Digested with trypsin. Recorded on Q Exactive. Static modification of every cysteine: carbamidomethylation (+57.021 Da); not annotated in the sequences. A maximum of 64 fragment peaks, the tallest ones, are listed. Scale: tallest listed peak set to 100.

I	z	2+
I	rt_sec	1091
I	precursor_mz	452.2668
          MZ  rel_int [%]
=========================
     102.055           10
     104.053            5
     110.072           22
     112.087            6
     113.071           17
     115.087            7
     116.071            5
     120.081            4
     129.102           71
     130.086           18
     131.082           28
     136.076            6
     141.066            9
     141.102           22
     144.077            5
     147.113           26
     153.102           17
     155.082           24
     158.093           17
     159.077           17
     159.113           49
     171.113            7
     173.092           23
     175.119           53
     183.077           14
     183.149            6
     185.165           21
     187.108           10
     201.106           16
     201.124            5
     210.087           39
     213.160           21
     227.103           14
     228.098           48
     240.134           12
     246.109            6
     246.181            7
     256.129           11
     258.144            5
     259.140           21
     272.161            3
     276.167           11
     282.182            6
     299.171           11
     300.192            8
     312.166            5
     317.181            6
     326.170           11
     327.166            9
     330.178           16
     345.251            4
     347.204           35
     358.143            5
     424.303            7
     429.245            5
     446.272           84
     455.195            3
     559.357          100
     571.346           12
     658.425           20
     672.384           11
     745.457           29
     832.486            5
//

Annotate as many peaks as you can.
y(1) +R 175.12
y(2) +T 276.17
y(3) +A 347.20
y(4) +V 446.27
y(5) +I 559.36
y(6) +V 658.43
y(7) +S 745.46
y(8) +S 832.49
b(2) +AS 159.08
b(3) +S 246.11
y(1)-NH3 158.09
y(2)-NH3 259.14
y(3)-NH3 330.18
y(4)-NH3 429.25
b(2)-H2O 141.07
b(3)-H2O 228.10
b(4)-H2O 327.17
a(2) 131.08
internal AT-H2O 155.08
internal SV-CO 159.11
internal VA 171.11
internal AT 173.09
internal VI-CO 185.17
internal SV 187.11
internal VI 213.16
internal VAT 272.16
internal SVI-H2O 282.18
internal SVI 300.19
immonium R-NH3 112.09

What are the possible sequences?
ASSVIVATR (firm)